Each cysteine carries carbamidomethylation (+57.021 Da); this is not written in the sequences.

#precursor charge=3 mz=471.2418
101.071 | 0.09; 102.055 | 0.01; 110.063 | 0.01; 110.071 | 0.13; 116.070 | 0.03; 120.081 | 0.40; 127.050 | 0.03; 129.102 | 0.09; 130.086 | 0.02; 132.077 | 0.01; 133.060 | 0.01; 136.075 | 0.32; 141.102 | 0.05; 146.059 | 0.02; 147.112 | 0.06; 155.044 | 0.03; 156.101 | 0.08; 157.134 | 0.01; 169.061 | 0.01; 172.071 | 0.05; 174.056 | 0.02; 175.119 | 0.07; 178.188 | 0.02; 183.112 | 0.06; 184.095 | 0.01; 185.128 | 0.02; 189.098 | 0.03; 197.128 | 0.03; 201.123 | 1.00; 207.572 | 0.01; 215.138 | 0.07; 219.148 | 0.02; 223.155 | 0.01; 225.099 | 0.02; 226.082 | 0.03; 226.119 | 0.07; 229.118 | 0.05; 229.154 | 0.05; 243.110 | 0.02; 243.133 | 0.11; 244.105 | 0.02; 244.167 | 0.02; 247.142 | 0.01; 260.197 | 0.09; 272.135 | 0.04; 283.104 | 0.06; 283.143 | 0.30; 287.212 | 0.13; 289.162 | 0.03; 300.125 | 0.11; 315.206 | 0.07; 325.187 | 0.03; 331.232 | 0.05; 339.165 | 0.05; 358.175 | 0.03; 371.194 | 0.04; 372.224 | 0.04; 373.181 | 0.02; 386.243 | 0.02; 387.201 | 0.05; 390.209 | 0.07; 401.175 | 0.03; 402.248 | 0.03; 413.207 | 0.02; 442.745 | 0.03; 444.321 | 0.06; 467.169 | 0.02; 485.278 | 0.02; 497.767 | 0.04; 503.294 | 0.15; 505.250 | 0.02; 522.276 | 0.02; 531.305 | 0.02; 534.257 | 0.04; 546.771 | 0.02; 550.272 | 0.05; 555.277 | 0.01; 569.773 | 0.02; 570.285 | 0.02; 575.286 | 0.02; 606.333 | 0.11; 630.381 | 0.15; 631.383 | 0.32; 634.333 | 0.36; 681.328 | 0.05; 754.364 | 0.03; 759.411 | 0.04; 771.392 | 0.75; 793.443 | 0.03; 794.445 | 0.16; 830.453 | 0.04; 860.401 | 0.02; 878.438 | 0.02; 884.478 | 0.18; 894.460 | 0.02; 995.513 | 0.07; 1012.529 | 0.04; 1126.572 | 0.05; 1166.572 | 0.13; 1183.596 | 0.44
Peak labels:
  101.071 immonium Q
  110.071 immonium H
  172.071 GN internal
  175.119 y1
  197.128 LT-H2O internal
  201.123 a2
  215.138 LT internal
  229.118 b2
  243.110 NQ internal
  272.135 y2-NH3
  289.162 y2
  373.181 y3-NH3
  390.209 y3
  442.745 y7^2
  485.278 y4-H2O
  497.767 y8-H2O^2
  503.294 y4
  555.277 y9-NH3^2
  634.333 y5
  754.364 y6-NH3
  771.392 y6
  884.478 y7
  995.513 y8-NH3
  1012.529 y8
  1126.572 y9
  1166.572 y10-NH3
  1183.596 y10
ID: DIGNQLHMLTNR (99%)
Precursor error: -0.1 ppm; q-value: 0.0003; Residues the ladder does not order: D1-I2

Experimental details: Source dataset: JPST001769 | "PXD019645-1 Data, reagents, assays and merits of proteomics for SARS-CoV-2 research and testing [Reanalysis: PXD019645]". Proteins were digested with trypsin. Note that the instrument was Orbitrap Fusion Lumos.